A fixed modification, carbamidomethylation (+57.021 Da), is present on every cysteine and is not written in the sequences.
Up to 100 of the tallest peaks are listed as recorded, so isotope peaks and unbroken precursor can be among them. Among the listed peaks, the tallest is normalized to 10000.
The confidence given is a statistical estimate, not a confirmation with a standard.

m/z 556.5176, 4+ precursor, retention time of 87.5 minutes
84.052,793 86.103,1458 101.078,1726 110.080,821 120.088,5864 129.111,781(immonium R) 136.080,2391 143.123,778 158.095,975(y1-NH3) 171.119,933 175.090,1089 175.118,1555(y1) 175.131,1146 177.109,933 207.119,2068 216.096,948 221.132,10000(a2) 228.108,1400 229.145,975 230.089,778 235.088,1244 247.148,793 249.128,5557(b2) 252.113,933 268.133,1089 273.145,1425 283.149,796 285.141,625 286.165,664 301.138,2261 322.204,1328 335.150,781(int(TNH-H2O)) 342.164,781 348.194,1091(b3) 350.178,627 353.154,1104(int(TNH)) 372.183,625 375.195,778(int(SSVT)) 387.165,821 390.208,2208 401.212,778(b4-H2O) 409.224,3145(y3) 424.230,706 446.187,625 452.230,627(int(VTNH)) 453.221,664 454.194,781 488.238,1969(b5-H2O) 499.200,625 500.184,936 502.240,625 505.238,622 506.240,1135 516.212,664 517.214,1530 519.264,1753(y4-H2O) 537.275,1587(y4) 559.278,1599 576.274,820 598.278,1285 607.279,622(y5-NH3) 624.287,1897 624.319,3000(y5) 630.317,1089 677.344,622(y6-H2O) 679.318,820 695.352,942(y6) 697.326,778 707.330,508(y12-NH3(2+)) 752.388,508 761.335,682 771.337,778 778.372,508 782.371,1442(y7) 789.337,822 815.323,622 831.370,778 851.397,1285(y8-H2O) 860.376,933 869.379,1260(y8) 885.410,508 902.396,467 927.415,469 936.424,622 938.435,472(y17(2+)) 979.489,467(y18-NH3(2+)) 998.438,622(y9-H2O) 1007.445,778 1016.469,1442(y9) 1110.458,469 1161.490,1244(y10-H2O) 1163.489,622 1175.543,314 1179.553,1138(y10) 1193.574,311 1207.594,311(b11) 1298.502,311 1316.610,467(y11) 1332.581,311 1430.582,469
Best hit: TFVASSVTNHYFSSASQSFR
Est. probability: 0.99
Chemical formula: C99H143N27O32
Theoretical neutral mass: 2222.0392 Da
Precursor mass error: +0.9 ppm
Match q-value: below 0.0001
Residues whose order the peaks leave open: T1-F2, A4-N9, S18-F19

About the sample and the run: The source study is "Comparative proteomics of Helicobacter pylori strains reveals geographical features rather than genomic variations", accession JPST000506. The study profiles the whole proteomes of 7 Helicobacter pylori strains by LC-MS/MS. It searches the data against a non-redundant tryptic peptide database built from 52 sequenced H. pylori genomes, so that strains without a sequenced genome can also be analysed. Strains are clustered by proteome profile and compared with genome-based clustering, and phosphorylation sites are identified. Recorded for this sample: organism: Helicobacter pylori. Peptides were generated by digestion with trypsin.